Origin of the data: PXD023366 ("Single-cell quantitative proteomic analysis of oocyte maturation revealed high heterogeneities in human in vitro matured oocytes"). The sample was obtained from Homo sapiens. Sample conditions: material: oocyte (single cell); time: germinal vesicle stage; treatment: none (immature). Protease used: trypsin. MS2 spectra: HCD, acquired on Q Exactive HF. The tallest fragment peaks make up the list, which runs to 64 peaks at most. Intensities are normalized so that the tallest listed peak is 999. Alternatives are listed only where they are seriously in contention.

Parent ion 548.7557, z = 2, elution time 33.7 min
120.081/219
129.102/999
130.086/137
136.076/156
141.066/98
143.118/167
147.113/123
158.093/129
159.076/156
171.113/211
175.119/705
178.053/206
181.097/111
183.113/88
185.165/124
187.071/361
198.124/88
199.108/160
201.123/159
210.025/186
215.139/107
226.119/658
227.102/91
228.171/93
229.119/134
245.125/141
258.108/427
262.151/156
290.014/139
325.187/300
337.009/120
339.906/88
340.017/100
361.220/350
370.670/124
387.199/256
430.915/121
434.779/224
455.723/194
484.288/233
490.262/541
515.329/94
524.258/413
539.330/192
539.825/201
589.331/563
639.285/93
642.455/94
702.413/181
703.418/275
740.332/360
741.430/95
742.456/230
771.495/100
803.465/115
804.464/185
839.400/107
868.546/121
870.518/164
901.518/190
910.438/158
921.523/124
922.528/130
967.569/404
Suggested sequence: GEAVTDHPDR (confidence 99%)
Molecular formula: C44H69N15O18 | Calculated mass: 1095.4945 Da | Mass error: +2.1 ppm | Share of listed intensity explained: 25% | Bond coverage: 7 of 9 | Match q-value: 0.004 | Species: Homo sapiens | Observed mass: 1095.497 Da | Specificity: one end was not made by the enzyme | Order not shown by the fragments: G1-E2, P8-D9
Assigned peaks:
* 158.09 = y1-NH3
* 159.08 = a2
* 175.12 = y1
* 187.07 = b2
* 258.11 = b3
* 370.67 = y6++
* 387.20 = y3
* 455.72 = y8++
* 524.26 = y4
* 639.29 = y5
* 740.33 = y6
* 839.40 = y7
* 910.44 = y8